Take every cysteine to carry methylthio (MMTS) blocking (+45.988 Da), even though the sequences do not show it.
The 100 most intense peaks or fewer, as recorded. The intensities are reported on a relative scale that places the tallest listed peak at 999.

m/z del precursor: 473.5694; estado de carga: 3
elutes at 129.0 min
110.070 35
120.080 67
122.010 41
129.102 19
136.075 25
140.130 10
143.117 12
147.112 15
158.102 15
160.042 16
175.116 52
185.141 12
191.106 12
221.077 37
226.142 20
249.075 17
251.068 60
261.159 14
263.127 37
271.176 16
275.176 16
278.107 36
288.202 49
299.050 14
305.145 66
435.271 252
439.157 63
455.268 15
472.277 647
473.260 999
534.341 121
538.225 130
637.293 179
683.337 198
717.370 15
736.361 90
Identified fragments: 110.070 -> immonium H, 120.080 -> immonium F, 175.116 -> y1, 261.159 -> int(FL), 271.176 -> y2-NH3, 288.202 -> y2, 435.271 -> y3, 439.157 -> b4, 534.341 -> y4, 538.225 -> b5, 637.293 -> b6, 683.337 -> y5, 736.361 -> b7
Candidate: DGEHVVVCVFLR
Chance of being right: 0.99
Modified residues: only the fixed ones
Monoisotopic mass: 1417.6846 Da
Explained intensity: 37%
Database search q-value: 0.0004
Observed mass: 1417.686 Da
Stretches of unproven order: D1-H4

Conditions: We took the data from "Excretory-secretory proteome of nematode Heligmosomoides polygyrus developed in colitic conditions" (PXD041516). Sample organism: Heligmosomoides polygyrus bakeri. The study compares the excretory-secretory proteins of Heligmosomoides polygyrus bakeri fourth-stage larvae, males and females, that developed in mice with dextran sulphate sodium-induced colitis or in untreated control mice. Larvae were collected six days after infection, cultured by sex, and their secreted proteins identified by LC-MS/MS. Sample details: material: excretory-secretory products; time: L4 stage (6 days post infection). The digestion used trypsin. Acquisition was done on LTQ Orbitrap Elite.